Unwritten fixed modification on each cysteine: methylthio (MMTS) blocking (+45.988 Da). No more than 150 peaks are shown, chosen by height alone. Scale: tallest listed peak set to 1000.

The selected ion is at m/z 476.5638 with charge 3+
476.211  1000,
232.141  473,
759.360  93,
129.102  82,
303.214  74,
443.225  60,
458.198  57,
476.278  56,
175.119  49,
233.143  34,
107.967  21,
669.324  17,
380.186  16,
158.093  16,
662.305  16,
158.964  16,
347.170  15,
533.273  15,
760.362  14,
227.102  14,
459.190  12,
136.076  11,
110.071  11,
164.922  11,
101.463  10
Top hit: KGQEPEPEDDKR
Confidence: 99%
Not ruled out: none found
Modified residues: none
Theoretical neutral mass: 1426.6688 Da
Precursor mass error: +0.5 ppm
Matched intensity: 17%
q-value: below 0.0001
From protein: Putative ATP-dependent RNA helicase YLR419W (YLR419W, Q06698)
Protein positions: 31-42
Residues whose order the peaks leave open: K1-E4, P5-E6
Peak labels: 158.093 -> y1-NH3, 175.119 -> y1, 303.214 -> y2, 380.186 -> y6(2+), 443.225 -> b4, 533.273 -> y4, 662.305 -> y5, 669.324 -> b6, 759.360 -> y6, 760.362 -> y6 iso1

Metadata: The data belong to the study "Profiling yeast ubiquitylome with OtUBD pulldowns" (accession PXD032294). Organism of origin: Saccharomyces cerevisiae. The sample: material: whole cell lysate, affinity pulldown eluate; medium: YPD; time: mid-exponential phase. Enzymatic digestion was performed using trypsin. Acquired on Q Exactive.